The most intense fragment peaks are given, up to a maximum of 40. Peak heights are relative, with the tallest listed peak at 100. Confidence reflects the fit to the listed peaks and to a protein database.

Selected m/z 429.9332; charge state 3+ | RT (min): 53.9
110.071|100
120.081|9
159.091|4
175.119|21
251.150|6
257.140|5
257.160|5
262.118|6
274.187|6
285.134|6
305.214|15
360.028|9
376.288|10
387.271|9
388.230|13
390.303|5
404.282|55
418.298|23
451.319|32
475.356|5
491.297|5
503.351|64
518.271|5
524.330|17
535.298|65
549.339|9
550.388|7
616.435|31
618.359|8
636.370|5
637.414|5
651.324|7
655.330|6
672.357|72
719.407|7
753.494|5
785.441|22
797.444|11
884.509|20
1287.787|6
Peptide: [TMTpro]-VVIHFNVR, 0.99
PTMs: a TMTpro tag on the N-terminus; Intensity explained: 77%; Bond coverage: 7 of 7; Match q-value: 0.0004; Species: Rattus norvegicus
Fragment assignments:
immonium H	110.07
y5+	672.36
y4+	535.30
b2+	503.35
b1+	404.28
b3+	616.44
y6+	785.44
y1+	175.12
y7+	884.51
cleaved tag	305.21
y3+	388.23
a1+	376.29
immonium F	120.08
internal FN	262.12
y2+	274.19
internal HF	285.13
parent+	1287.79
y5-NH3+	655.33
internal IH	251.15
internal HF-CO	257.14
y4-NH3+	518.27
b4+	753.49
a2+	475.36
y2-NH3+	257.16
Probable second peptide in the scan: [TMTpro]-WC[Carbamidomethyl]LHIVR/3 at m/z 429.92, with y3+ 387.27, y4+ 524.33, y5+ 637.41, b2+ 651.32, y6+ 797.44

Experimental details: Derived from Rattus norvegicus. Recorded for this sample: material: hippocampus; time: young adult (8 weeks old at start); tmt mix: ethanol gavage and water gavage rats; fraction: 18. Enzymatic digestion was performed using trypsin. Data acquired on Q Exactive HF.